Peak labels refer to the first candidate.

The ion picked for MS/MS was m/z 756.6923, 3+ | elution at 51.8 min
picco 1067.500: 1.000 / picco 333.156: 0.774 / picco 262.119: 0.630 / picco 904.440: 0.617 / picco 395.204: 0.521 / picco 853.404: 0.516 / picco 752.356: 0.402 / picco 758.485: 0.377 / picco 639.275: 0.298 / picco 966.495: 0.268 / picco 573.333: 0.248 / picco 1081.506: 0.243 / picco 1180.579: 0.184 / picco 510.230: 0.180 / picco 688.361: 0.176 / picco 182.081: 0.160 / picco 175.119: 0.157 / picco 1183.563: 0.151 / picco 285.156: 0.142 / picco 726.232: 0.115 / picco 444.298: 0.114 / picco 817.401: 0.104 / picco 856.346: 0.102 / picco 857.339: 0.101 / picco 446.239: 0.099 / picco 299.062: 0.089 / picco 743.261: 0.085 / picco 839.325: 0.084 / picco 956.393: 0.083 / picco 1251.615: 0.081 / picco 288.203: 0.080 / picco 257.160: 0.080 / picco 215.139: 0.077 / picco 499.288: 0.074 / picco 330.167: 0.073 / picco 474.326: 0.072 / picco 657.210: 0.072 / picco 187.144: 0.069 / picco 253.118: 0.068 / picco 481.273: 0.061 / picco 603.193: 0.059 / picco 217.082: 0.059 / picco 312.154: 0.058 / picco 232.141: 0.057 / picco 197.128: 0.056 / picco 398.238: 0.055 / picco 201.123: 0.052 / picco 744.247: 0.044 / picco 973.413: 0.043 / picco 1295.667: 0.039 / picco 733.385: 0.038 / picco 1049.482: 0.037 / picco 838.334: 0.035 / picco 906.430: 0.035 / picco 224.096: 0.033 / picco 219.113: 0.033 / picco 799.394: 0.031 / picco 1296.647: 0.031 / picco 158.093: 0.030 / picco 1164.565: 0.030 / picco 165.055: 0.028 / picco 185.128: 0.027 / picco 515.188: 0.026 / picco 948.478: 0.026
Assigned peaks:
175.119	y1
232.141	y2
395.204	y3
510.230	y4
639.275	y5
752.356	y6
853.404	y7
966.495	y8
1081.506	y9
1295.667	y11
603.193	b6
973.413	b10
158.093	y1-NH3
948.478	y8-H2O
1164.565	y10-H2O
657.210	b7-NH3
743.261	b8-H2O
744.247	b8-NH3
856.346	b9-H2O
857.339	b9-NH3
956.393	b10-NH3
312.154	internal ITD-H2O
330.167	internal ITD
Best match: (+57.02)-GGSDNDASLVITDLTLEDYGR
Chance of being right: 40%
Could also be: GGSD(+57.02)NDASLVITDLTLEDYGR (5%); GGSDND(+57.02)ASLVITDLTLEDYGR (5%)
Localization is not certain.

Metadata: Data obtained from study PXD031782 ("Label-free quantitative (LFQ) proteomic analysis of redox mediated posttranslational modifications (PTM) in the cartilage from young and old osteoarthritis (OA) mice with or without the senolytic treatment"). The sample comes from Mus musculus. Sample details: strain: C57BL/6; material: knee joint cartilage; health: osteoarthritis (anterior cruciate ligament transection). Peptides were produced with trypsin as the protease. Spectra were acquired on Q Exactive HF.